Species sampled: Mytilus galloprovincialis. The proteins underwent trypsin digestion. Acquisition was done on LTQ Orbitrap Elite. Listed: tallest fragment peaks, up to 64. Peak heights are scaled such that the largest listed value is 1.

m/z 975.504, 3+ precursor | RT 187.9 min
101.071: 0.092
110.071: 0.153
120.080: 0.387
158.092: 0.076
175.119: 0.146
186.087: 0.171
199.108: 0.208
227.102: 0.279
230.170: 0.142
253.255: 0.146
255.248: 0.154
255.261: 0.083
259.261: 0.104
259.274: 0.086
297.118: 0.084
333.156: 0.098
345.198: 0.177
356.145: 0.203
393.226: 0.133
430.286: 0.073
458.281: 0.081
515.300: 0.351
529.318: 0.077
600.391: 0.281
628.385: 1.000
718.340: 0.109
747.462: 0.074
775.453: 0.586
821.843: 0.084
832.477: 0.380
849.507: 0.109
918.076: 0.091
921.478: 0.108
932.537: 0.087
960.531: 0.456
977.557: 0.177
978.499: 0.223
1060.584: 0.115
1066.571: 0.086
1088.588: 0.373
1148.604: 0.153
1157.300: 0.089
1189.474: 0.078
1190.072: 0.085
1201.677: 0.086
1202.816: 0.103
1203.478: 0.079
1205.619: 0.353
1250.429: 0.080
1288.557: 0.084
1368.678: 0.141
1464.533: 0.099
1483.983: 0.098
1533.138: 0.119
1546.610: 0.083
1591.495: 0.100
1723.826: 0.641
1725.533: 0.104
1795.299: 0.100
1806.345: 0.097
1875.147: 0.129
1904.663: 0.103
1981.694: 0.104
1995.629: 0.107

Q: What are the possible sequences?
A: (tmt)-DLGLFGQQIPEEYGGLGLNATEFAR (prob. 99%)

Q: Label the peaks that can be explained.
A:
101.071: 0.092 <imm. Q>
110.071: 0.153 <unassigned>
120.080: 0.387 <imm. F>
158.092: 0.076 <y1-NH3>
175.119: 0.146 <y1>
186.087: 0.171 <internal GQ>
199.108: 0.208 <internal PE-CO>
227.102: 0.279 <internal PE>
230.170: 0.142 <whole tag>
253.255: 0.146 <unassigned>
255.248: 0.154 <unassigned>
255.261: 0.083 <unassigned>
259.261: 0.104 <unassigned>
259.274: 0.086 <unassigned>
297.118: 0.084 <unassigned>
333.156: 0.098 <internal FGQ>
345.198: 0.177 <b1>
356.145: 0.203 <internal PEE>
393.226: 0.133 <y3>
430.286: 0.073 <a2>
458.281: 0.081 <b2>
515.300: 0.351 <b3>
529.318: 0.077 <unassigned>
600.391: 0.281 <a4>
628.385: 1.000 <b4>
718.340: 0.109 <unassigned>
747.462: 0.074 <a5>
775.453: 0.586 <b5>
821.843: 0.084 <unassigned>
832.477: 0.380 <b6>
849.507: 0.109 <unassigned>
918.076: 0.091 <unassigned>
921.478: 0.108 <y8>
932.537: 0.087 <a7>
960.531: 0.456 <b7>
977.557: 0.177 <unassigned>
978.499: 0.223 <y9>
1060.584: 0.115 <unassigned>
1066.571: 0.086 <unassigned>
1088.588: 0.373 <b8>
1148.604: 0.153 <y11>
1157.300: 0.089 <unassigned>
1189.474: 0.078 <unassigned>
1190.072: 0.085 <unassigned>
1201.677: 0.086 <b9>
1202.816: 0.103 <unassigned>
1203.478: 0.079 <unassigned>
1205.619: 0.353 <y12>
1250.429: 0.080 <unassigned>
1288.557: 0.084 <unassigned>
1368.678: 0.141 <y13>
1464.533: 0.099 <unassigned>
1483.983: 0.098 <unassigned>
1533.138: 0.119 <unassigned>
1546.610: 0.083 <unassigned>
1591.495: 0.100 <unassigned>
1723.826: 0.641 <y16>
1725.533: 0.104 <unassigned>
1795.299: 0.100 <unassigned>
1806.345: 0.097 <unassigned>
1875.147: 0.129 <unassigned>
1904.663: 0.103 <unassigned>
1981.694: 0.104 <unassigned>
1995.629: 0.107 <unassigned>

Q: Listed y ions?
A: y1, y3, y8, y9, y11, y12, y13 and y16.

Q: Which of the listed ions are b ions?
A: b1, b2, b3, b4, b5, b6, b7, b8 and b9.